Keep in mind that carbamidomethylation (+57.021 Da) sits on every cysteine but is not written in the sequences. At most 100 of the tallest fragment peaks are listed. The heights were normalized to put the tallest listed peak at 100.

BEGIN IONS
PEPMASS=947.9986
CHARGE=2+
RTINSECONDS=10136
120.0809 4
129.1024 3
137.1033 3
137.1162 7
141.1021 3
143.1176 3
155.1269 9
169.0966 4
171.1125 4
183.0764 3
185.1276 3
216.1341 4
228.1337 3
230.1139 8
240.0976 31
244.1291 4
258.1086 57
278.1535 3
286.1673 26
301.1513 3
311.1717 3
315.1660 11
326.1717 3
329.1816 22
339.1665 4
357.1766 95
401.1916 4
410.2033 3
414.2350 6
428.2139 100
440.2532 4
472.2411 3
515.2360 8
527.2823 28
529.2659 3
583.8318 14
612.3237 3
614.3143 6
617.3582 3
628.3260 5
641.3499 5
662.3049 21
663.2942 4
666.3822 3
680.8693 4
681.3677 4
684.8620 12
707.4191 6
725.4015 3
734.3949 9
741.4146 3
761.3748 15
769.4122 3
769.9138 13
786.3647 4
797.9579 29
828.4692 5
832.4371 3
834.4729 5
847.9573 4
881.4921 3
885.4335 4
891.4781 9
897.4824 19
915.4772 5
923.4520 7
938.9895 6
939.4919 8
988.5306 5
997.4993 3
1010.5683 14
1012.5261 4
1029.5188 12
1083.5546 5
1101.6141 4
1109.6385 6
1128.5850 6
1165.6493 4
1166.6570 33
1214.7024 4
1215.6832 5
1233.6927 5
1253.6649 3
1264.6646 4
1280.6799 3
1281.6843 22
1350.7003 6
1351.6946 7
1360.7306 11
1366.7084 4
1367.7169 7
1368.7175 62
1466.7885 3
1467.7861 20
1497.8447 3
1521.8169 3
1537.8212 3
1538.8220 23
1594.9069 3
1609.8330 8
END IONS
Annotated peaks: {"1609.8330": "y14", "129.1024": "y1-H2O", "761.3748": "y13-NH3++", "938.9895": "p-H2O++", "939.4919": "p-NH3++"}
Proposed sequence: VWAAVSDPTVWPLYYK, low, 60%

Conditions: Source species: Homo sapiens. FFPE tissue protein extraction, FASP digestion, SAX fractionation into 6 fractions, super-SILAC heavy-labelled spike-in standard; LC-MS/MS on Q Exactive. Recorded for this sample: material: prostate tissue, FFPE radical prostatectomy; extract: whole cell protein extract, FASP digest; method: super-SILAC spike-in, SAX fractionation, Q Exactive. The proteins underwent trypsin digestion. Fragment ions were generated by HCD.